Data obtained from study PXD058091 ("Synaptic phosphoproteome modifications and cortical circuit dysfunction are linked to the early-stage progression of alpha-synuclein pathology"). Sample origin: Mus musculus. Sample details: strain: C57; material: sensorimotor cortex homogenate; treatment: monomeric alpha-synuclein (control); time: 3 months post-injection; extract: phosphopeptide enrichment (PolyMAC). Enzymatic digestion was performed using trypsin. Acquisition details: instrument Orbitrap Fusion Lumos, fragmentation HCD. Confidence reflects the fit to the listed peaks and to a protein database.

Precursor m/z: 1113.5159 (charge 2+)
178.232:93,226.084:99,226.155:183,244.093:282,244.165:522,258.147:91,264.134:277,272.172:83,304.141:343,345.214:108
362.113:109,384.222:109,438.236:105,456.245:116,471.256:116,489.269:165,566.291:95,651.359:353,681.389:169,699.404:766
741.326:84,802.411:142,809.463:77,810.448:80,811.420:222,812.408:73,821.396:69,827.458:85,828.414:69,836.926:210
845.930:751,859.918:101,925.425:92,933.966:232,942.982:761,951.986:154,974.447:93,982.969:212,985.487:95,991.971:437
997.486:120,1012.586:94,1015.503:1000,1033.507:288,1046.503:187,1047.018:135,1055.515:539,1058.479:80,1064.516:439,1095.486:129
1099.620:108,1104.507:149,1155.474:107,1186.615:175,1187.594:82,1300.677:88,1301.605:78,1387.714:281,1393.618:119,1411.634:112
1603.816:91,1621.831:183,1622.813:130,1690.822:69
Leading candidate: ENPPS(ph)PHSNSSGKQPLSGTPK (99%)
Formula: C90H145N28O36P; Precursor error: +2.6 ppm; Bonds covered: 11 of 20; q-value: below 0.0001; Organism: Mus musculus; Stretches of unproven order: E1-N2, P3-S5, P6-H7, N9-S10, G12-K13, P15-L16, S17-G18, P20-K21
Assignments:
m/z 244.17: y(2)
m/z 345.21: y(3)
m/z 489.27: y(5)
m/z 699.40: y(7)
m/z 827.46: y(8)
m/z 1012.59: y(10)
m/z 1099.62: y(11)
m/z 1300.68: y(13)
m/z 1387.71: y(14)
m/z 1621.83: y(16)
m/z 811.42: y(16)^2+
m/z 991.97: y(19)^2+
m/z 244.09: b(2)
m/z 226.16: y(2)-18
m/z 384.22: y(4)-18
m/z 471.26: y(5)-18
m/z 681.39: y(7)-18
m/z 1603.82: y(16)-18
m/z 802.41: y(16)-18^2+
m/z 845.93: y(17)-98^2+
m/z 942.98: y(19)-98^2+
m/z 982.97: y(19)-18^2+
m/z 226.08: b(2)-18
m/z 741.33: b(7)-98
m/z 1064.52: precursor-98^2+
m/z 1104.51: precursor-18^2+
m/z 258.15: internal-LSG
m/z 362.11: internal-PPS(ph)
m/z 456.25: internal-PLSGT